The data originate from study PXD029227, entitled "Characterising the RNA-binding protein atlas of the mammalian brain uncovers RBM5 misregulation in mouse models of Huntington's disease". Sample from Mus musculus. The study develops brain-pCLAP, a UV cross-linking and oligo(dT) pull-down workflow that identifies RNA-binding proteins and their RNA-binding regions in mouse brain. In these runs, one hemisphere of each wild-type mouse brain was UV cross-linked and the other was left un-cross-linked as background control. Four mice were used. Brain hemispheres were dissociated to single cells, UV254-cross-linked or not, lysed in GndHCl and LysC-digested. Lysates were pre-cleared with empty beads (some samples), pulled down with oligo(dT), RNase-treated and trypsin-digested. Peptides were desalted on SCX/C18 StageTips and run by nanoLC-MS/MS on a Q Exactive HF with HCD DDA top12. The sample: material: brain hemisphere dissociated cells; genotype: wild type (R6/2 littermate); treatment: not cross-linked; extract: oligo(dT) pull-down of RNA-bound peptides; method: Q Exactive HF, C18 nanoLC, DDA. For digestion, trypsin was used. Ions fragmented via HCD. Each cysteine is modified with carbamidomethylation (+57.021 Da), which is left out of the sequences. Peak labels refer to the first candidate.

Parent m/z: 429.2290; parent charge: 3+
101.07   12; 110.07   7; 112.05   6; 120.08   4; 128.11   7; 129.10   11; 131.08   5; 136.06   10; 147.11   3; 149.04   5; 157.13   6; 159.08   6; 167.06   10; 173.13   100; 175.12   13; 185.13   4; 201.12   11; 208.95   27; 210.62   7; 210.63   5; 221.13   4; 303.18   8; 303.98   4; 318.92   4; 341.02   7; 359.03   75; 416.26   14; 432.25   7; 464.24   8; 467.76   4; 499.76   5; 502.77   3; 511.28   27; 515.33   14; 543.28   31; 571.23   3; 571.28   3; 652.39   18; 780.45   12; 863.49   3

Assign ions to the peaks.
a2 173.13, y9 2+ 543.28, y9-CH4SO 2+ 511.28, y5 652.39, y3 416.26, y4 515.33, y1 175.12, imm Q 101.07, y6 780.45, b2 201.12, y7 2+ 464.24, y2 303.18, y7-CH4SO 2+ 432.25, imm H 110.07, internal SA 159.08, internal SA-CO 131.08, y8 2+ 499.76, y8-CH4SO 2+ 467.76, y7-CH4SO 863.49

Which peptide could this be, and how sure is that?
{"TVSAM(ox)QHVLQR": "99%"}

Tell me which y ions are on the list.
y1, y2, y3, y4, y5, y6, y7, y8 and y9.